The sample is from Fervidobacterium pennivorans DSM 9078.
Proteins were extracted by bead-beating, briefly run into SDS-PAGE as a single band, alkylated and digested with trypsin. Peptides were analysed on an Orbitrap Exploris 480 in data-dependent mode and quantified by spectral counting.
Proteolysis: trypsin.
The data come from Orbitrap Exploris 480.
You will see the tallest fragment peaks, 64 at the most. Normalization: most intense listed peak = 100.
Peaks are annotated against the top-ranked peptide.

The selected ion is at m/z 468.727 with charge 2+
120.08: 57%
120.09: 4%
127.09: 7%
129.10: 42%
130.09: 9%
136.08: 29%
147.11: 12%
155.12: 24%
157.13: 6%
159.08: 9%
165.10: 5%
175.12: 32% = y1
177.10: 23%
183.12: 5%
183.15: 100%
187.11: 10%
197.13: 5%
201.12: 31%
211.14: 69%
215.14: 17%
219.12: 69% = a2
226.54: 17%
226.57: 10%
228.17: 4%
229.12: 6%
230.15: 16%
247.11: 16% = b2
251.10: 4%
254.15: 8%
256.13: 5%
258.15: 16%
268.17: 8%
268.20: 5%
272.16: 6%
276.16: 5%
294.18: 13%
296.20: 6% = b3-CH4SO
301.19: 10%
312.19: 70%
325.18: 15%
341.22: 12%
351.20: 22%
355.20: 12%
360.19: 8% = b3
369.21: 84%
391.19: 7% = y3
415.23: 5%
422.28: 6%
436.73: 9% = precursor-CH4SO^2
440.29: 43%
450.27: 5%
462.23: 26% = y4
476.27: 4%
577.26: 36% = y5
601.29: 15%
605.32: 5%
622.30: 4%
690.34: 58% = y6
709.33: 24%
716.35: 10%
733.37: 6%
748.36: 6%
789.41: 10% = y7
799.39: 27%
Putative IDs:
1. M(ox)VIDATDR	0.99
Mods: oxidation on M1
Theoretical neutral mass: 935.4382 Da
Bond coverage: 6 of 7
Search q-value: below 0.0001
Organism: Fervidobacterium pennivorans